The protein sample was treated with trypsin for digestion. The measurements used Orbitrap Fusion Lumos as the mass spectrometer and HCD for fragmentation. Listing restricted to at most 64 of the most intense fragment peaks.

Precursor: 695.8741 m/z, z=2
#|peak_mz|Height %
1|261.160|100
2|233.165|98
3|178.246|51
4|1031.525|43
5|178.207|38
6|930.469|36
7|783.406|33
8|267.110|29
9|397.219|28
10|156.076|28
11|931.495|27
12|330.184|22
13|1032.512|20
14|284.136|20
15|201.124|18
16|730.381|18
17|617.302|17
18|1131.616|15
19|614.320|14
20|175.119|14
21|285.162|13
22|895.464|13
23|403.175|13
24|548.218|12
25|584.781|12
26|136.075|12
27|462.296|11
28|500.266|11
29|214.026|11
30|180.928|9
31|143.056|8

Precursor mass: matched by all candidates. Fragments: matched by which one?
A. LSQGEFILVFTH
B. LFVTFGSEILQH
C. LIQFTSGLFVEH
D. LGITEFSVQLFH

B
The counts of b and y ions that match are 2 for A, 7 for B, 1 for C and 2 for D.

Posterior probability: 0.99
Annotation:
mz,ion
156.076,y1 +H
284.136,y2 +Q
397.219,y3 +L
783.406,y7
930.469,y8 +F
1031.525,y9 +T
261.160,b2 +LF
267.110,y2-17
233.165,a2
201.124,int VT